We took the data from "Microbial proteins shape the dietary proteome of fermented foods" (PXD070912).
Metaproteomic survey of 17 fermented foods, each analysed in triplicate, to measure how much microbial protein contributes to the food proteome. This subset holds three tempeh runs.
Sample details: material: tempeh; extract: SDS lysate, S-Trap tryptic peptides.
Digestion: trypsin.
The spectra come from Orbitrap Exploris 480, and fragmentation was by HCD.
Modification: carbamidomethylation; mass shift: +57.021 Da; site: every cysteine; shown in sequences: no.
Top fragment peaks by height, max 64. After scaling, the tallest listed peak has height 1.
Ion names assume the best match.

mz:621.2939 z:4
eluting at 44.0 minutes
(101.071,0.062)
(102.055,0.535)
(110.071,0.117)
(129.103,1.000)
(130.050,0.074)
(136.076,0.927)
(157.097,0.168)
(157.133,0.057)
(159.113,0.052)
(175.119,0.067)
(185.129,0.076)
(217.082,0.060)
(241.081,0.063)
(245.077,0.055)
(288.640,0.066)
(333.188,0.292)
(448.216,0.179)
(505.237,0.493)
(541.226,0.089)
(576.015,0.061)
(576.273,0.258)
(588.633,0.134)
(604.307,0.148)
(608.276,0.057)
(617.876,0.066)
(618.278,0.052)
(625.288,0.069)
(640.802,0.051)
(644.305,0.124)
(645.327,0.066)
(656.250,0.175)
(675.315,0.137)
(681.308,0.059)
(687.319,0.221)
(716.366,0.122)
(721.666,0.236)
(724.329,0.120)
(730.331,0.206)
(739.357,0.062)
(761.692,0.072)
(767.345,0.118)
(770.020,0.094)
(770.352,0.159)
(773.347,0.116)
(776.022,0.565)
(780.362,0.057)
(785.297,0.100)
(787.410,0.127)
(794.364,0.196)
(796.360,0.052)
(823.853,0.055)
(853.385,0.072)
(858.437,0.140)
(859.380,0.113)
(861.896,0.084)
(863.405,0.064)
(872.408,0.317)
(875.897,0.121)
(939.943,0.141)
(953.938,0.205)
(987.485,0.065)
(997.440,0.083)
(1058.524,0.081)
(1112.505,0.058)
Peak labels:
129.103	a2
136.076	imm Y
776.022	y22+++
505.237	y5
872.408	b17++
333.188	y3
576.273	y6
721.666	y21+++
953.938	b18++
448.216	y4
157.097	b2
770.352	b23+++ M+1
110.071	imm H
770.020	b23+++
853.385	y9
625.288	y13++
175.119	y1
288.640	y6++
863.405	b17-H2O++
101.071	imm Q
217.082	internal DT
1112.505	y12
796.360	y8
Interpretation: GVYGIDTDRQQHGTTGGYAGDTGR (prob. 99%)
PTMs: none
Elemental formula: C102H156N34O39
Error: +7.9 ppm
Share of listed intensity explained: 55%
Cleavage: one end was not made by the enzyme
Order not shown by the fragments: G1-V2, G4-Q11, G13-T15, T22-G23